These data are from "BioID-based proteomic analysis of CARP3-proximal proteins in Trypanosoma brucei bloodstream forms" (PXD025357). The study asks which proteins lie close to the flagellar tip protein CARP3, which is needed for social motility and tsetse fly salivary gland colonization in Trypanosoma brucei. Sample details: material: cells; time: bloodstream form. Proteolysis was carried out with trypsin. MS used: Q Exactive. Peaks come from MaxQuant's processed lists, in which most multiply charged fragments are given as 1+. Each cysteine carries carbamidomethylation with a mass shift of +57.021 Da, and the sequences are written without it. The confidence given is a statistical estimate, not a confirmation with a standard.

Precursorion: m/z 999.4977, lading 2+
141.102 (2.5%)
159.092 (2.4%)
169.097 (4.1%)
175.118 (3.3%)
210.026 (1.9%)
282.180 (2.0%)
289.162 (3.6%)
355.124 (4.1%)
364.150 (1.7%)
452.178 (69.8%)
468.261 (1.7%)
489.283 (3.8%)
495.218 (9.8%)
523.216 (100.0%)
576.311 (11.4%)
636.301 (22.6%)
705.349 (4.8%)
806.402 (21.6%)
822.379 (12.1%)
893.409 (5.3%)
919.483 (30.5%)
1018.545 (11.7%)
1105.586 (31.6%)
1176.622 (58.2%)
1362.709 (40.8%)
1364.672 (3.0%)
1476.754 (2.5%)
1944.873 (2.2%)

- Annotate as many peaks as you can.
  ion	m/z
y1 +R	175.118
y2 +N	289.162
y4 +SI	489.283
y5 +S	576.311
y6 +E	705.349
y7 +T	806.402
y8 +L	919.483
y9 +V	1018.545
y10 +S	1105.586
y11 +A	1176.622
y12 +W	1362.709
b3 +(pyro)-QQD	355.124
b4 +P	452.178
b5 +A	523.216
b6 +L	636.301
b7 +W	822.379
b8 +A	893.409
a5	495.218
PA-CO internal	141.102
PA internal	169.097
PAL internal	282.180
PALW internal	468.261
immonium W	159.092

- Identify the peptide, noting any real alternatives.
  (pyro)-QQDPALWASVLTESSINR
Confidence in the match: confident
Alternative assignments: none

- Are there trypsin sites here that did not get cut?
  Missed sites: 0.